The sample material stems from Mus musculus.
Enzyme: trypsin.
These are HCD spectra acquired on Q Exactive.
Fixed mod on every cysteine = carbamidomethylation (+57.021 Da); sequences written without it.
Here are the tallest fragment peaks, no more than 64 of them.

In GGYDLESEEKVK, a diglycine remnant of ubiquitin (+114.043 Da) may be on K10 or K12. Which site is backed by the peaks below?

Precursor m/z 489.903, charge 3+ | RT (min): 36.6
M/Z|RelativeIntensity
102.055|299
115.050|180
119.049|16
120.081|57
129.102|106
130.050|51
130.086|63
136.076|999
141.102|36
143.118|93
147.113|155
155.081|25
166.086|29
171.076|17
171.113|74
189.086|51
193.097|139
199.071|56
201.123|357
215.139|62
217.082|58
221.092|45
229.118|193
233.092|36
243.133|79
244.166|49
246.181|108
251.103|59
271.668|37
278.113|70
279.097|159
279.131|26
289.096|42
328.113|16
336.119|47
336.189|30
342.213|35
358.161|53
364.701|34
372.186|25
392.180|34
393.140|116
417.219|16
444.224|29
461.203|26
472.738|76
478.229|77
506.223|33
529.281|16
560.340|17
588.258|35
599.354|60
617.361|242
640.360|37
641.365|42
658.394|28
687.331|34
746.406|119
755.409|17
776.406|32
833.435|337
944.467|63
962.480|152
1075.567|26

It is K10, and not K12, that fits y1 at 147.113 and y2 at 246.181. The modification is on K10: GGYDLESEEK[GG]VK.

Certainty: very strong, 99%
Peak identities:
* 102.055 = imm. E
* 115.050 = b2
* 129.102 = y1-H2O
* 130.086 = y1-NH3
* 136.076 = imm. Y
* 147.113 = y1
* 189.086 = internal-ES-CO
* 193.097 = internal-GY-CO
* 199.071 = internal-ES-H2O
* 201.123 = internal-DL-CO
* 215.139 = internal-LE-CO
* 217.082 = internal-ES
* 221.092 = internal-GY
* 229.118 = internal-DL
* 243.133 = internal-LE
* 246.181 = y2
* 251.103 = internal-YD-CO
* 278.113 = b3
* 279.097 = internal-YD
* 336.119 = internal-GYD
* 342.213 = internal-K[GG]V
* 358.161 = internal-DLE
* 364.701 = y5-H2O²⁺
* 372.186 = internal-EK[GG]
* 392.180 = internal-YDL
* 393.140 = b4
* 417.219 = y6²⁺
* 472.738 = y7-H2O²⁺
* 478.229 = a5
* 506.223 = b5
* 529.281 = y8-H2O²⁺
* 588.258 = internal-SEEK[GG]
* 599.354 = y4-H2O
* 617.361 = y4
* 746.406 = y5
* 833.435 = y6
* 944.467 = y7-H2O
* 962.480 = y7
* 1075.567 = y8